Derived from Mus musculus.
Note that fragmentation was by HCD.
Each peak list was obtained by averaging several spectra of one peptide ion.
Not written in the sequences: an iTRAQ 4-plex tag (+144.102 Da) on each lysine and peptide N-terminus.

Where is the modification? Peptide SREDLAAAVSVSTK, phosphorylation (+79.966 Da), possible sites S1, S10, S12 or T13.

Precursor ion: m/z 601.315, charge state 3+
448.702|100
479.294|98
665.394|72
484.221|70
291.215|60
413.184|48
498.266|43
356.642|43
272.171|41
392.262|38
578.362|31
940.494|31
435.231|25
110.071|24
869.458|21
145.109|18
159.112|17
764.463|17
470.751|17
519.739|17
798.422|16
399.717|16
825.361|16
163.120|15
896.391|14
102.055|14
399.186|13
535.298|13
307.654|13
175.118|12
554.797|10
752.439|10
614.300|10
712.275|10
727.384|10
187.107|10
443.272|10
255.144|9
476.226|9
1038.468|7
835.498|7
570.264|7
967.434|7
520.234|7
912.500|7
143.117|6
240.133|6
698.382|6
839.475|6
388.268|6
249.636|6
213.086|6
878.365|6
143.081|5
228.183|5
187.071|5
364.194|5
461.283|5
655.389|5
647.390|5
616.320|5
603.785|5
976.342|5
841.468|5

Compatible with b6 2+ at 448.702, b7 2+ at 484.221 and y5 at 665.394: S1. Not compatible: S10. The ions b6 2+ at 448.702, y3 at 479.294 and y5 at 665.394 fit S1 and not S12. Judged by b6 2+ at 448.702, y3 at 479.294 and y5 at 665.394, the fit is to S1 and not to T13. Site = S1; peptide = S(+79.97)REDLAAAVSVSTK.

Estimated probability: 99%
Peaks accounted for: 291.215: y1; 392.262: y2; 479.294: y3; 578.362: y4; 665.394: y5; 764.463: y6; 835.498: y7; 712.275: b4; 356.642: b4 2+; 825.361: b5; 413.184: b5 2+; 896.391: b6; 448.702: b6 2+; 967.434: b7; 484.221: b7 2+; 1038.468: b8; 519.739: b8 2+; 461.283: y3-H2O; 614.300: b4-H3PO4; 307.654: b4-H3PO4 2+; 727.384: b5-H3PO4; 364.194: b5-H3PO4 2+; 798.422: b6-H3PO4; 399.717: b6-H3PO4 2+; 869.458: b7-H3PO4; 435.231: b7-H3PO4 2+; 940.494: b8-H3PO4; 470.751: b8-H3PO4 2+; 603.785: b10-H2O 2+; 143.081: int(AA); 159.112: int(VS-CO); 187.107: int(VS); 102.055: immonium E; 145.109: cleaved tag; 520.234: b8 2+ isotope